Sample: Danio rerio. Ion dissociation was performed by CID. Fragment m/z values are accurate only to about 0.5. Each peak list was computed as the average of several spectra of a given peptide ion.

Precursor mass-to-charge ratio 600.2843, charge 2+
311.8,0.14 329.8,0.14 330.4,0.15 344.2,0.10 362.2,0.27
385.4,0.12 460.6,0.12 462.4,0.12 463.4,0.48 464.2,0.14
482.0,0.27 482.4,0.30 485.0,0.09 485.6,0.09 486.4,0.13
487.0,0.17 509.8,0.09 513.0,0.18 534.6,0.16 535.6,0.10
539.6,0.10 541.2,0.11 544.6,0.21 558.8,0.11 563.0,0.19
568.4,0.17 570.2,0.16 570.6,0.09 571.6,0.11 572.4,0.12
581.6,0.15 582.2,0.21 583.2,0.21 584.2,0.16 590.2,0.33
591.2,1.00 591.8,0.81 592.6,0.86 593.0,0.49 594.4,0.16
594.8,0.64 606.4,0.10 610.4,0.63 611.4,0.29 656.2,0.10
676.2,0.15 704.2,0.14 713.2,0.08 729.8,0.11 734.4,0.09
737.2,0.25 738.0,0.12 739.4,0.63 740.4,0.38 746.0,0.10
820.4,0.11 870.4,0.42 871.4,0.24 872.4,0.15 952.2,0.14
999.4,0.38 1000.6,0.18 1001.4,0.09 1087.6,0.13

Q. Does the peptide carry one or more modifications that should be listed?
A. The answer is no.

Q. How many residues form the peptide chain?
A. Peptide length = 10 residues.

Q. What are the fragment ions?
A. 362.2 y3; 463.4 y4; 610.4 y5; 739.4 y6; 870.4 y7; 999.4 y8; 590.2 b5; 344.2 y3-H2O; 820.4 b7-H2O; 591.2 precursor-H2O++; 464.2 y4 isotope; 611.4 y5 isotope; 740.4 y6 isotope; 871.4 y7 isotope; 1000.6 y8 isotope

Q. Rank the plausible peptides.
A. LSEMEFTNTK
ID confidence: almost certain, 99%
Not ruled out: none found

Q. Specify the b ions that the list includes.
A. b5.